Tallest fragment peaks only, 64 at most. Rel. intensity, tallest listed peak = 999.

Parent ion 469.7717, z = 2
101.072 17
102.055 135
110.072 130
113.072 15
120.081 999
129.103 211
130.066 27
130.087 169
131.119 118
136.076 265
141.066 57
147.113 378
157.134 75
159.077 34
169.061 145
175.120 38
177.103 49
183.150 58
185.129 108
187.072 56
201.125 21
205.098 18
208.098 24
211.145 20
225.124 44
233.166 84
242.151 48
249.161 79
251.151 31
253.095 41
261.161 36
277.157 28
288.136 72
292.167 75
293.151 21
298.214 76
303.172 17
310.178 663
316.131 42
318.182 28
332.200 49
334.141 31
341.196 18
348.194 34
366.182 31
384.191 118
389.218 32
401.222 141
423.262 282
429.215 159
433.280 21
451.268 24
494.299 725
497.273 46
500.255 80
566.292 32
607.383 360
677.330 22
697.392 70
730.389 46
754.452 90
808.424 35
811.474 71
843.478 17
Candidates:
- LQSILHDL (very likely)
Calculated mass: 937.5233 Da
Precursor error: +5.9 ppm
Explained intensity: 8%
Backbone bonds with an ion: 3 of 7
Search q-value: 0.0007
Source protein: Ribosome-releasing factor 2, mitochondrial (MEF2, P39677)
Precursor neutral mass: 937.529 Da
Assigned peaks:
101.072 17 imm(Q)
102.055 135 unknown
110.072 130 imm(H)
113.072 15 unknown
120.081 999 unknown
129.103 211 unknown
130.066 27 unknown
130.087 169 unknown
131.119 118 unknown
136.076 265 unknown
141.066 57 unknown
147.113 378 unknown
157.134 75 unknown
159.077 34 unknown
169.061 145 unknown
175.120 38 unknown
177.103 49 unknown
183.150 58 unknown
185.129 108 unknown
187.072 56 unknown
201.125 21 unknown
205.098 18 unknown
208.098 24 unknown
211.145 20 unknown
225.124 44 b2-NH3
233.166 84 unknown
242.151 48 b2
249.161 79 unknown
251.151 31 unknown
253.095 41 unknown
261.161 36 unknown
277.157 28 unknown
288.136 72 unknown
292.167 75 unknown
293.151 21 unknown
298.214 76 unknown
303.172 17 unknown
310.178 663 unknown
316.131 42 unknown
318.182 28 unknown
332.200 49 unknown
334.141 31 unknown
341.196 18 unknown
348.194 34 unknown
366.182 31 y3-H2O
384.191 118 y3
389.218 32 unknown
401.222 141 unknown
423.262 282 unknown
429.215 159 unknown
433.280 21 unknown
451.268 24 unknown
494.299 725 unknown
497.273 46 y4
500.255 80 unknown
566.292 32 unknown
607.383 360 unknown
677.330 22 unknown
697.392 70 y6
730.389 46 unknown
754.452 90 unknown
808.424 35 y7-NH3
811.474 71 unknown
843.478 17 unknown
Further peaks fit a co-eluting peptide: EGFLALYK (2+), giving 147.113 [y1] | 187.072 [b2] | 310.178 [y2] | 334.141 [b3] | 423.262 [y3] | 494.299 [y4] | 607.383 [y5] | 754.452 [y6] | 811.474 [y7]

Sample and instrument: organism=Saccharomyces cerevisiae. Sample conditions: material: mitochondria; genotype: fmp40 deletion; method: Orbitrap Exploris 480, DDA positive mode. The proteins had been digested by trypsin. Precursors were fragmented using HCD.